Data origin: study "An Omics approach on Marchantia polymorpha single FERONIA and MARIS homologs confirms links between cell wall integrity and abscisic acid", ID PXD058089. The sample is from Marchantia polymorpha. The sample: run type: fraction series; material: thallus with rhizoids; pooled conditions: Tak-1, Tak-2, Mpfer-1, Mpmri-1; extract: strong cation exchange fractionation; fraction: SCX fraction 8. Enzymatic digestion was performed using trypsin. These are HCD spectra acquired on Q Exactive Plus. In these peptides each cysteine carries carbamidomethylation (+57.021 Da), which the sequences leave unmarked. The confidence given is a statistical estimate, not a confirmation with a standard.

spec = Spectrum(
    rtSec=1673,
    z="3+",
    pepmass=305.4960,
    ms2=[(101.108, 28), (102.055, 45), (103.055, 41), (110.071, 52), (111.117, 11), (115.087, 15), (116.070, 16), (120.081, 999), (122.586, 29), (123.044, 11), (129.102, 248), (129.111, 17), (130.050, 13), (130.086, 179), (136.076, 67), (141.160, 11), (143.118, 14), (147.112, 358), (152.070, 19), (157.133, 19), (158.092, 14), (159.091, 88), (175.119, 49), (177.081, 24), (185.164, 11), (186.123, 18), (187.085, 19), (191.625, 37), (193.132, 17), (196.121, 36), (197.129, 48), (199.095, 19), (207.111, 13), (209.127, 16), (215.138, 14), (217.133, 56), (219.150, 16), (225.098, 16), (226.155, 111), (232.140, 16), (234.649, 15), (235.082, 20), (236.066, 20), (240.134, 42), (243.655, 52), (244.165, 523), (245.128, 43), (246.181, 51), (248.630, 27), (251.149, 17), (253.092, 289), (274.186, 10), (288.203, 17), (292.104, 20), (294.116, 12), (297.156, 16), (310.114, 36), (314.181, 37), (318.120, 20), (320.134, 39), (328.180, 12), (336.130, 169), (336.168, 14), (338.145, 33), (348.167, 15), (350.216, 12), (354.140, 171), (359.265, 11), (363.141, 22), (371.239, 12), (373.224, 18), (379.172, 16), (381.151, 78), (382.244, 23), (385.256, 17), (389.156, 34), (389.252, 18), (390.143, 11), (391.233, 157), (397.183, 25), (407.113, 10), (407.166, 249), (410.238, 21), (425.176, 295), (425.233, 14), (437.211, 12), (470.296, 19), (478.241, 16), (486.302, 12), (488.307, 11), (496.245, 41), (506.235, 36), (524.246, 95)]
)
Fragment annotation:
y1 +K 147.11
y2 +P 244.17
y2^2 122.59
y3 +F 391.23
y3^2 196.12
b2 +DH 253.09
b3 +T 354.14
b4 +A 425.18
b5 +V 524.25
y1-18 129.10
y1-17 130.09
y2-18 226.16
y3-18 373.22
b2-18 235.08
b3-18 336.13
b4-18 407.17
b5-18 506.24
a2 225.10
a4 397.18
internal-FP-28 217.13
internal-FP 245.13
imm(K) 101.11
imm(H) 110.07
imm(F) 120.08
Match: DHTAVFPK [0.99]
Modifications: none
Formula: C42H63N11O12
Precursor error: +0.4 ppm
Intensity explained: 72%
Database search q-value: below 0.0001
Precursor neutral mass: 913.466 Da
Order taken from the database: D1-H2